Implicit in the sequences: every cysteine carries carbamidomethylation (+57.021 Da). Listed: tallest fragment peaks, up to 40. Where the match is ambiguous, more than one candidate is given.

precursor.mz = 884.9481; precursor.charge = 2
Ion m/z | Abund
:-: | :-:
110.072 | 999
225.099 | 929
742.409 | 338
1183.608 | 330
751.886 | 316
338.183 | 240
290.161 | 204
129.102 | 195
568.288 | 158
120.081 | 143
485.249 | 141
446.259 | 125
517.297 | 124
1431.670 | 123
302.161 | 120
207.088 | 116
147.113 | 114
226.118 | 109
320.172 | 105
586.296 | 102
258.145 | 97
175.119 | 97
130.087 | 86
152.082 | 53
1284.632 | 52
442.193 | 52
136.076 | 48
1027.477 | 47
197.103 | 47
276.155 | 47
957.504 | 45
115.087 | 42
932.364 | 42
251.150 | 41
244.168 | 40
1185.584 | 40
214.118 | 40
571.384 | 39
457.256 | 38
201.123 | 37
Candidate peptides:
1. HSIFTPETNPQAGLEK | high
Modified residues: none | Chemical formula: C78H121N21O26 | Mass error: +1.4 ppm | Intensity explained: 79% | Cleavages seen: 10 of 15 | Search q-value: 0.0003 | From protein: Plasminogen (PLG, P80009) | Measured neutral mass: 1767.882 Da
Peak annotations: 147.11 = y1; 276.16 = y2; 446.26 = y4; 517.30 = y5; 742.41 = y7; 957.50 = y9; 1183.61 = y11; 1284.63 = y12; 225.10 = b2; 338.18 = b3; 485.25 = b4; 586.30 = b5; 1027.48 = b9; 129.10 = y1-18; 130.09 = y1-17; 258.15 = y2-18; 207.09 = b2-18; 320.17 = b3-18; 568.29 = b5-18; 197.10 = a2; 457.26 = a4; 201.12 = int. SI; 226.12 = int. PQ; 442.19 = int. PETN; 110.07 = immonium H; 120.08 = immonium F

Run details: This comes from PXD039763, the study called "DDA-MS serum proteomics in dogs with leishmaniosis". The sample was obtained from Canis lupus familiaris. Serum from healthy and Leishmania-infected dogs was pooled and processed by enrichment and fractionation to build a DDA spectral library for later SWATH-MS. Enzyme used for proteolysis: trypsin. Source instrument: Q Exactive.